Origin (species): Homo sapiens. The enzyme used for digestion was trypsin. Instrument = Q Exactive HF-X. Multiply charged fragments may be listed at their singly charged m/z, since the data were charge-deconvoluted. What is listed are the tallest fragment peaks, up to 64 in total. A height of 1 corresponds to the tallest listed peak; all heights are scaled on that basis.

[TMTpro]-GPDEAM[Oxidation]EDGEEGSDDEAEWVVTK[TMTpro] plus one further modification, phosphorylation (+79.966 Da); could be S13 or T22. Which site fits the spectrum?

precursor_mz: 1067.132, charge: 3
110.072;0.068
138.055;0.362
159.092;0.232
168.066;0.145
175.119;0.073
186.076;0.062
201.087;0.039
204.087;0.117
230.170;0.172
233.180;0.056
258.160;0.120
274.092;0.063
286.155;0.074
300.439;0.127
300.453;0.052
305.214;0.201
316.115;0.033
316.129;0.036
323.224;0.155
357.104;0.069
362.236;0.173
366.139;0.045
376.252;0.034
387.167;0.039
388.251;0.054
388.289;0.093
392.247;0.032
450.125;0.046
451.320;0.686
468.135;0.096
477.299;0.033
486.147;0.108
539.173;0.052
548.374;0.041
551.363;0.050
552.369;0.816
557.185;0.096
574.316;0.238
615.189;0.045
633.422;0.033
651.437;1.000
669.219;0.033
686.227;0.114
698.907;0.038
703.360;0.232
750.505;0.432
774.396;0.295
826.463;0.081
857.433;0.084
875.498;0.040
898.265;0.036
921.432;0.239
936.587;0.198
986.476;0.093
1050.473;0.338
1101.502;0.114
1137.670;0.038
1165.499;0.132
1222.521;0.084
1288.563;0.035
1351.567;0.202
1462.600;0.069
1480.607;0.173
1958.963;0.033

It sits on S13: [TMTpro]-GPDEAM[Oxidation]EDGEEGS[Phospho]DDEAEWVVTK[TMTpro]. Take y(2) at 552.369, y(3) at 651.437 and y(4) at 750.505: this evidence fits S13 and not T22.

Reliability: confident
Annotation:
- y(3), 651.437
- y(2), 552.369
- y(1), 451.320
- y(4), 750.505
- b(7), 1050.473
- b(5), 774.396
- b(6), 921.432
- b(3), 574.316
- imm. W, 159.092
- b(4), 703.360
- b(10), 1351.567
- whole tag, 305.214
- y(5), 936.587
- b(1), 362.236
- b(11), 1480.607
- b(8), 1165.499
- int(WV-CO), 258.160
- b(8)-CH4SO, 1101.502
- b(7)-CH4SO, 986.476
- b(6)-CH4SO, 857.433
- b(9), 1222.521
- int(WV), 286.155
- b(11)-H2O, 1462.600
- int(AEW), 387.167
- int(EA), 201.087
- int(EW), 316.129
- int(DEA), 316.115
- y(3)-H2O, 633.422